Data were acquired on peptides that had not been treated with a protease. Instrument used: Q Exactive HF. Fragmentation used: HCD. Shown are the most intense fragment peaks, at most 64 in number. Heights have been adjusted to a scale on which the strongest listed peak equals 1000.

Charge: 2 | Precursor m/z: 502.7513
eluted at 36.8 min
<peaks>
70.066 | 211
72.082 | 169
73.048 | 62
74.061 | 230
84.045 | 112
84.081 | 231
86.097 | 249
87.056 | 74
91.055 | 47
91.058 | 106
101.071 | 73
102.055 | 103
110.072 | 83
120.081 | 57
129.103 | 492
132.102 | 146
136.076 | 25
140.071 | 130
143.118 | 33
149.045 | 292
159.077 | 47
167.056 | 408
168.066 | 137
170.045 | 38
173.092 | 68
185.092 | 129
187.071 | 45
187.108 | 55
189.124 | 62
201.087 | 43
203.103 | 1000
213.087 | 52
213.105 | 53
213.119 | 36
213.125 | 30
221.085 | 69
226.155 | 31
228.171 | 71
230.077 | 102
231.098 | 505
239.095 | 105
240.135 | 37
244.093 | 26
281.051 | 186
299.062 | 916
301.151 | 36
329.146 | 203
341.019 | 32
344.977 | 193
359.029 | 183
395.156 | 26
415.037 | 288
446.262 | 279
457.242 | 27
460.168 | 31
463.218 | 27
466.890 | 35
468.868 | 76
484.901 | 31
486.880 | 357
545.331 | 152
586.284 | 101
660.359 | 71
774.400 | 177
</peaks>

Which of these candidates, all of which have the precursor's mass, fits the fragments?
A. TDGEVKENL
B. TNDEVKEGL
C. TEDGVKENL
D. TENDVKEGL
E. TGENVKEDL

Candidate D: TENDVKEGL. For the b and y ions, the match counts are 1 for A, 5 for B, 3 for C, 8 for D and 2 for E.

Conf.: 0.99
Peak identities: 203.103 = a2, 231.098 = b2, 446.262 = y4, 86.097 = imm(L/I), 84.081 = imm(K-NH3), 74.061 = a1, 329.146 = internal NDV, 774.400 = y7, 72.082 = imm(V), 545.331 = y5, 132.102 = y1, 84.045 = imm(E-H2O), 102.055 = imm(E), 87.056 = imm(N), 660.359 = y6, 189.124 = y2, 213.087 = b2-H2O, 460.168 = b4, 457.242 = internal NDVK